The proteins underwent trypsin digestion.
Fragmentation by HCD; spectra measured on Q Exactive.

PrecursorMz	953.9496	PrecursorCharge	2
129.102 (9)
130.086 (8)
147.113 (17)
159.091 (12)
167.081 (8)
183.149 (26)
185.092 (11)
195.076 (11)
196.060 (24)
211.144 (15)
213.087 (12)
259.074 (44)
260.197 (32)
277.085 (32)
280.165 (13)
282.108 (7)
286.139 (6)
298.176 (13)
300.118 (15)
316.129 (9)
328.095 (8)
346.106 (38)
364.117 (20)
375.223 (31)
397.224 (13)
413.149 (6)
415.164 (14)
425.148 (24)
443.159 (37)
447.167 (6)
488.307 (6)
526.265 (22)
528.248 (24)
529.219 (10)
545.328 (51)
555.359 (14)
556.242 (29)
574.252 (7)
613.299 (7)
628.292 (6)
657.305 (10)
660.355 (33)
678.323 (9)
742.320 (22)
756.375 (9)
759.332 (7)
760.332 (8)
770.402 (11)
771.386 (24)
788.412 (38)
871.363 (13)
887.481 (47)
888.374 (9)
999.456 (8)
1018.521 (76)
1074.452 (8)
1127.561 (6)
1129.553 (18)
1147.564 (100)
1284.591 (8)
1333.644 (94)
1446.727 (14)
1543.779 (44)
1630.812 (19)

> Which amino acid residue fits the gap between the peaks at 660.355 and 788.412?
Taking the difference yields 128.057, in agreement with glutamine (Q), residue mass 128.059.

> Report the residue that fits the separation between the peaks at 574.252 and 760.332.
Gap of 186.080 observed, consistent with residue mass 186.079 for tryptophan (W).

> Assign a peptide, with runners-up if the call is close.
{"EM[Oxidation]SPLWEMVQDGIDLK": "firm"}

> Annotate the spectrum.
129.10 (y1-H2O); 130.09 (y1-NH3); 147.11 (y1); 159.09 (imm(W)); 167.08 (int. SP-H2O); 183.15 (int. PL-CO); 185.09 (int. SP); 211.14 (int. PL); 213.09 (b2-CH4SO); 259.07 (b2-H2O); 260.20 (y2); 277.09 (b2); 280.17 (int. SPL-H2O); 286.14 (int. DGI); 298.18 (int. SPL); 300.12 (b3-CH4SO); 316.13 (int. WE); 346.11 (b3-H2O); 364.12 (b3); 375.22 (y3); 397.22 (int. PLW); 443.16 (b4-H2O); 447.17 (int. WEM); 488.31 (y4); 526.27 (int. PLWE); 545.33 (y5); 556.24 (b5-H2O); 574.25 (b5); 657.31 (int. PLWEM); 660.36 (y6); 742.32 (b6-H2O); 756.38 (int. PLWEMV); 760.33 (b6); 770.40 (y7-H2O); 771.39 (y7-NH3); 788.41 (y7); 871.36 (b7-H2O); 887.48 (y8); 1018.52 (y9); 1129.55 (y10-H2O); 1147.56 (y10); 1333.64 (y11); 1446.73 (y12); 1543.78 (y13); 1630.81 (y14)

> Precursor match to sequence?
Against the calculated m/z of 953.9499, the error is -0.3 ppm.